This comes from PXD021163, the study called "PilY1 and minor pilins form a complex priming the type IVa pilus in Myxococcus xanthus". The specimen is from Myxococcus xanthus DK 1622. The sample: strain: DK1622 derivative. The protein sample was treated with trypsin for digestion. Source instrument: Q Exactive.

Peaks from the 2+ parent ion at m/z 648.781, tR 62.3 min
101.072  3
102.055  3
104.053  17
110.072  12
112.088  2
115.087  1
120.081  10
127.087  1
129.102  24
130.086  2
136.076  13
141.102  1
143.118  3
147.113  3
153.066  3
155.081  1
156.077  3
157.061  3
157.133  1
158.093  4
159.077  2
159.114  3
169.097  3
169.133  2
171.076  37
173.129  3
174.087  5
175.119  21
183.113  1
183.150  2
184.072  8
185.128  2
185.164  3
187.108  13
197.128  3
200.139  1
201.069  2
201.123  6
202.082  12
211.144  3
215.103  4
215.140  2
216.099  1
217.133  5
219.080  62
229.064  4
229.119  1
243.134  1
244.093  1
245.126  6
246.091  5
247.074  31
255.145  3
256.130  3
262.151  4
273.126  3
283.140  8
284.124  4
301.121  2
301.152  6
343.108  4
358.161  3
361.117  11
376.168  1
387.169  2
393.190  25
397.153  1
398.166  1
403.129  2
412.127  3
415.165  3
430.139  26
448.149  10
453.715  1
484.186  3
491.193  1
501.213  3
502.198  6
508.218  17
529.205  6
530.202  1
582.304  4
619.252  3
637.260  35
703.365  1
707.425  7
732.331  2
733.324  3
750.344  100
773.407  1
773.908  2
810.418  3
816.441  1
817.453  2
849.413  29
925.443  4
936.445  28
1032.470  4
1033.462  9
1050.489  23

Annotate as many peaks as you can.
- imm E, 102.055
- imm M, 104.053
- imm R-NH3, 112.088
- y1-NH3, 158.093
- internal SV-CO, 159.114
- internal SV-H2O, 169.097
- internal NS-CO, 174.087
- y1, 175.119
- internal NS-H2O, 184.072
- internal SV, 187.108
- internal NS, 202.082
- internal IE-CO, 215.140
- a2, 219.080
- b2-H2O, 229.064
- internal IE, 243.134
- y2-NH3, 245.126
- internal MN, 246.091
- b2, 247.074
- y2, 262.151
- internal NSV-H2O, 283.140
- internal NSV, 301.152
- b3-H2O, 343.108
- internal IED, 358.161
- b3, 361.117
- y3-NH3, 376.168
- y3, 393.190
- b4-H2O, 430.139
- b4, 448.149
- y4-NH3, 491.193
- y4, 508.218
- b5-H2O, 529.205
- y5-H2O, 619.252
- y5, 637.260
- y6-H2O, 732.331
- y6-NH3, 733.324
- y6, 750.344
- y7, 849.413
- y8, 936.445
- y9-H2O, 1032.470
- y9-NH3, 1033.462
- y9, 1050.489

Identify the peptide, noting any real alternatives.
DMNSVIEDMSR
Match probability: 99%
Close rivals: none